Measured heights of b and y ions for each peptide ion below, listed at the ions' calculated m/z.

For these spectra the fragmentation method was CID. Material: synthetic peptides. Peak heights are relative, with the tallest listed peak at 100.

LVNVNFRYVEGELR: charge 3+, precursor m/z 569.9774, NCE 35
213.160 6 b2
288.203 2 y2
327.203 3 b3
422.245 1 b7++
426.271 3 b4
474.267 6 y4
503.777 3 b8++
511.275 3 y8++
540.314 3 b5
553.311 9 b9++
584.809 8 y9++
603.310 12 y5
617.833 4 b10++
641.831 15 y10++
646.343 3 b11++
691.365 15 y11++
702.378 2 y6
710.865 1 b12++
748.386 100 y12++
797.920 5 y13++
1006.547 1 b8

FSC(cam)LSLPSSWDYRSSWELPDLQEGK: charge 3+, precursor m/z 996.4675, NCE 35
395.138 1 b3
574.320 2 y5
708.339 4 b6
786.399 12 y7
854.420 5 y14++
887.399 1 b15++
892.423 1 b8
899.483 4 y8
911.934 4 y15++
979.455 2 b9
980.438 1 b16++
1028.526 3 y9
1044.960 3 b17++
1048.490 2 y17++
1092.006 4 y18++
1101.502 5 b18++
1140.532 100 y19++
1197.074 15 y20++
1214.605 2 y10
1240.590 30 y21++
1297.132 8 y22++
1377.147 2 y23++
1707.834 1 y14

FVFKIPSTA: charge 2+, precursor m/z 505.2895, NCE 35
191.103 2 y2
247.144 36 b2
375.187 18 y4
382.221 2 y7++
394.213 4 b3
431.755 2 y8++
460.766 10 b8++
488.271 19 y5
522.307 3 b4
616.366 7 y6
635.392 17 b5
732.444 2 b6
763.435 100 y7
819.476 4 b7
920.524 2 b8

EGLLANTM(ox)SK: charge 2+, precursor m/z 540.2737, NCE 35
187.071 4 b2
234.145 5 y2
300.155 17 b3
381.180 6 y3
390.700 10 y7++
413.239 10 b4
447.242 7 y8++
482.228 19 y4
484.277 10 b5
596.271 81 y5
598.320 2 b6
667.308 100 y6
780.392 38 y7
893.476 1 y8

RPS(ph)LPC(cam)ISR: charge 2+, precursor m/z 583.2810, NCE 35
254.161 15 b2
375.235 2 y3
534.244 100 b4
535.266 44 y4
632.318 6 y5
745.403 4 y6
791.327 2 b6
912.401 12 y7

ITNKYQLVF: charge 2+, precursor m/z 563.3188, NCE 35
166.086 5 y1
215.139 4 b2
265.155 10 y2
378.239 3 y3
431.245 16 b7++
457.277 8 b4
480.779 100 b8++
506.297 3 y4
620.340 3 b5
669.361 3 y5
748.399 9 b6
797.456 2 y6
861.483 26 b7
911.499 11 y7
960.551 24 b8
1012.546 2 y8

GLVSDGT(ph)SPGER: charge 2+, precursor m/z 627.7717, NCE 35
270.181 26 b3
304.162 2 y2
357.213 10 b4
361.183 3 y3
449.669 1 y8++
458.236 76 y4
472.240 13 b5
493.185 40 y9++
529.262 9 b6
542.719 100 y10++
545.268 31 y5
599.261 9 y11++
710.276 6 b7
726.282 7 y6
783.303 32 y7
797.308 7 b8
894.360 1 b9
898.330 31 y8
951.382 1 b10
985.362 90 y9
1080.425 3 b11
1084.431 6 y10

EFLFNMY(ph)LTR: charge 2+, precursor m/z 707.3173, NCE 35
276.167 7 y2
277.118 13 b2
389.251 23 y3
390.202 15 b3
439.186 2 y6++
537.271 13 b4
632.280 73 y4
642.796 9 y9++
651.314 23 b5
763.321 53 y5
782.354 2 b6
877.364 100 y6
1024.432 50 y7
1025.384 14 b7
1137.516 10 y8
1138.468 9 b8
1239.516 5 b9
1284.585 2 y9